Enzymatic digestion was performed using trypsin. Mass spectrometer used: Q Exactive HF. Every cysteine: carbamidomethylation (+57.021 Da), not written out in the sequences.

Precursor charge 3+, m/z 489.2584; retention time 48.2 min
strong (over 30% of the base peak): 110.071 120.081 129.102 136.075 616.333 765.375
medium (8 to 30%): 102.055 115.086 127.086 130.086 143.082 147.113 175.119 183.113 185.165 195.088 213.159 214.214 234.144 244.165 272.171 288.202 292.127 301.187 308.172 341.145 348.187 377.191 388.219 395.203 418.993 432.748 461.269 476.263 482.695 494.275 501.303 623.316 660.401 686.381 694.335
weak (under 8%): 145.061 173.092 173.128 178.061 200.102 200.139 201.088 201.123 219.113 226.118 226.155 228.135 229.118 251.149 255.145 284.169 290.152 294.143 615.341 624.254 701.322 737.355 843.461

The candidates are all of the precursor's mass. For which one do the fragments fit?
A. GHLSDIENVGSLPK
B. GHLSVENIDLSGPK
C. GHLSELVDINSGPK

B (GHLSVENIDLSGPK). Looking at matched b and y ions, we get 8 for A, 13 for B and 8 for C.

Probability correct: 99%
Fragment matches: {"imm(E)": 102.055, "imm(H)": 110.071, "y1-18": 129.102, "y1-17": 130.086, "y1": 147.113, "b2": 195.088, "y2-18": 226.155, "y2": 244.165, "y3": 301.187, "b3": 308.172, "b4-18": 377.191, "y4": 388.219, "b4": 395.203, "b5-18": 476.263, "b5": 494.275, "y5": 501.303, "y6": 616.333, "b6": 623.316, "b7": 737.355, "y8": 843.461}